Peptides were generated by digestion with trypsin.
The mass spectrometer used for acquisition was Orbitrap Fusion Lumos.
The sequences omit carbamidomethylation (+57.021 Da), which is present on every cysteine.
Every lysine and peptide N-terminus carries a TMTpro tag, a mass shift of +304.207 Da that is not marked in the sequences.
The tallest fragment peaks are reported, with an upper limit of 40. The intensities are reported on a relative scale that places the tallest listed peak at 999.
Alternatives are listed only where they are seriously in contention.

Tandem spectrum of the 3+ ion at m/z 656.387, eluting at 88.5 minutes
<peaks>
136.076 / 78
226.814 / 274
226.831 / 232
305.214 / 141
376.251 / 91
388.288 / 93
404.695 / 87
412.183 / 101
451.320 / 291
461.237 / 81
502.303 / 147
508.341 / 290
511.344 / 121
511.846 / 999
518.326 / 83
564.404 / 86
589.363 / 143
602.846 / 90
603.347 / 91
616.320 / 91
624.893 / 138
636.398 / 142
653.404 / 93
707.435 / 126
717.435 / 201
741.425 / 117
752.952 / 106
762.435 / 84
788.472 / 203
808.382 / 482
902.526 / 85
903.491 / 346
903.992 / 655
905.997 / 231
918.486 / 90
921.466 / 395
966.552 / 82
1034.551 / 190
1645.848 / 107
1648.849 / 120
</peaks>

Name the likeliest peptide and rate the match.
EVCDLLLLAQGK
Probability correct: 99%
Could also be: none in contention

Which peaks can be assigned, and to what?
cleaved tag at 305.214 | y1 at 451.320 | y2 at 508.341 | y3 at 636.398 | y4 at 707.435 | b4 at 808.382 | b5 at 921.466 | b6 at 1034.551

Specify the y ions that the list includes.
y1, y2, y3 and y4.